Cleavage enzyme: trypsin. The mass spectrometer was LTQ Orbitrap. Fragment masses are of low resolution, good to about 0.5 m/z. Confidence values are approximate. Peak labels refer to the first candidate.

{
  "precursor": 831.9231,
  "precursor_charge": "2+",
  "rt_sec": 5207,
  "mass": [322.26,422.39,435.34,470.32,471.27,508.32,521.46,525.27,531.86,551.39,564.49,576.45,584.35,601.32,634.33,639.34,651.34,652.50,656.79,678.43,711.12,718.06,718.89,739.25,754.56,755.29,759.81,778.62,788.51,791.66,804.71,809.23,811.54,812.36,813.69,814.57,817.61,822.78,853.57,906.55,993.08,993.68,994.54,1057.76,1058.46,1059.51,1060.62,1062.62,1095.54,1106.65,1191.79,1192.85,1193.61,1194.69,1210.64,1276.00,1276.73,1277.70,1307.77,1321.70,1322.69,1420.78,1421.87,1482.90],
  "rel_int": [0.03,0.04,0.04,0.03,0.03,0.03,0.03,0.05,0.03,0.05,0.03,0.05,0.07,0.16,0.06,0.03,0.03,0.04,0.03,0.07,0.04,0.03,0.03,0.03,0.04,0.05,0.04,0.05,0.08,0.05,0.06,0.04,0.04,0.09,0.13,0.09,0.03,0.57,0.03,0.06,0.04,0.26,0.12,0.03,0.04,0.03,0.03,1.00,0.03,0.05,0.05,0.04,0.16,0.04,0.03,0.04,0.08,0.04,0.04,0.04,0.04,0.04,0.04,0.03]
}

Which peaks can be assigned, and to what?
  422.39 y3
  551.39 y4
  1062.62 y8
  531.86 y8++
  1193.61 y9
  1307.77 y10
  470.32 b4
  601.32 b5
  1482.90 b12
  584.35 b5-NH3
  811.54 b7-H2O
  812.36 b7-NH3
  1095.54 b9-NH3
  822.78 precursor-H2O++
  1194.69 y9 M+1

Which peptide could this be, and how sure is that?
LLENMPMPWEQIR(+6) - firm

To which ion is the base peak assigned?
The signal at m/z 1062.62 corresponds to y8, namely the last 8 residues (PMPWEQIR), charge 1+.

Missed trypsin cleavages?
Missed sites: 0.

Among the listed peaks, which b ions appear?
b4, b5 and b12.